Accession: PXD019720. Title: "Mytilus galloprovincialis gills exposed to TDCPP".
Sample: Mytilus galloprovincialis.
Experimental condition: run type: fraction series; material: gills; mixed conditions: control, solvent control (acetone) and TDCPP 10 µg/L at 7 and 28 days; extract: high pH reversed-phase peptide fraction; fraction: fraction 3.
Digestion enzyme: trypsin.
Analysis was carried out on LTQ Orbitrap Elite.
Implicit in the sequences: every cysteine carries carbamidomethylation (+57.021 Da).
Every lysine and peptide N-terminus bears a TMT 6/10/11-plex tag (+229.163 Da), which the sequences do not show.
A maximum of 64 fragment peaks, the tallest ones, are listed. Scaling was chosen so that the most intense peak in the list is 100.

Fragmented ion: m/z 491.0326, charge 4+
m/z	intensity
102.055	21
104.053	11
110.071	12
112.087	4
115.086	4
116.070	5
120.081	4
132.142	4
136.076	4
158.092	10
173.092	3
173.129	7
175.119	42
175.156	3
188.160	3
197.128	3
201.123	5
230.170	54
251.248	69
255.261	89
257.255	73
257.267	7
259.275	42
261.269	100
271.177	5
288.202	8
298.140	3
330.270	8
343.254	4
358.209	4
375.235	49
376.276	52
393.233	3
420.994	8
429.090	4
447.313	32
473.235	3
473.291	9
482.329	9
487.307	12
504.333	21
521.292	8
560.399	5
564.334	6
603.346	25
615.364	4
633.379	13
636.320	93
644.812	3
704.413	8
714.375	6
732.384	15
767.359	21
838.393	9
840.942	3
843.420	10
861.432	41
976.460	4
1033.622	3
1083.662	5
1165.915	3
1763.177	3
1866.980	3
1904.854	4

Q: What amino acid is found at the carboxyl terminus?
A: Arginine, R.

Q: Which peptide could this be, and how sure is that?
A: LREKDEEIDSIR (prob. 0.99)

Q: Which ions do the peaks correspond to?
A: 175.119 (y1), 288.202 (y2), 375.235 (y3), 603.346 (y5), 732.384 (y6), 861.432 (y7), 976.460 (y8), 343.254 (b1), 615.364 (b6 2+), 158.092 (y1-NH3), 271.177 (y2-NH3), 358.209 (y3-NH3), 473.235 (y4-NH3), 714.375 (y6-H2O), 843.420 (y7-H2O), 482.329 (b2-NH3), 1083.662 (b5-NH3), 102.055 (imm(E)), 112.087 (imm(R-NH3)), 230.170 (tag ion)

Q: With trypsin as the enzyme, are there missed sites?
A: 2 skipped, after R2 and K4.

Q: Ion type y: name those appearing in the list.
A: y1, y2, y3, y5, y6, y7 and y8.